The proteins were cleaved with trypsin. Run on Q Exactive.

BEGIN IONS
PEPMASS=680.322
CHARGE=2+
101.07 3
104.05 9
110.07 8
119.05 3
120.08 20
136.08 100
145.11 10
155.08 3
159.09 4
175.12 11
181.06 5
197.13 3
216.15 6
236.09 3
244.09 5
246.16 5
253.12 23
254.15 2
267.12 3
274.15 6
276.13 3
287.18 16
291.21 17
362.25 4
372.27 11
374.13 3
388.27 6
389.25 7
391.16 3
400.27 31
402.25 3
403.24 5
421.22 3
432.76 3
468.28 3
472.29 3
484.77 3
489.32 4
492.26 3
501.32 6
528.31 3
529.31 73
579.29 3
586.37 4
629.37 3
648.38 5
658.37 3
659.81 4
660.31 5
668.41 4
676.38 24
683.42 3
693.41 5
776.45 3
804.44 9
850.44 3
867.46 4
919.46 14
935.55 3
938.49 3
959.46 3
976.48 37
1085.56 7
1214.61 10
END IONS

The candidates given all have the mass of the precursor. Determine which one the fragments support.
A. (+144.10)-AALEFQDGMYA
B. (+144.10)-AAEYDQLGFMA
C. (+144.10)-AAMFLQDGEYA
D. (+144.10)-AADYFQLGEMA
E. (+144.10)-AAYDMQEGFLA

Option A: (+144.10)-AALEFQDGMYA. Looking at matched b and y ions, we get 9 for A, 3 for B, 3 for C, 2 for D and 2 for E.

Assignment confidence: confident, 99%
Annotated peaks:
ion	m/z
imm Y	136.08
b4	529.31
b8	976.48
b3	400.27
b5	676.38
y2	253.12
imm F	120.08
b2	287.18
b7	919.46
a3	372.27
whole tag	145.11
imm M	104.05
b6	804.44
b1	216.15
a4	501.32
a5	648.38
QD internal	244.09
imm Q	101.07
FQ internal	276.13
b5-H2O	658.37
FQD internal	391.16
b8-NH3	959.46
a6	776.45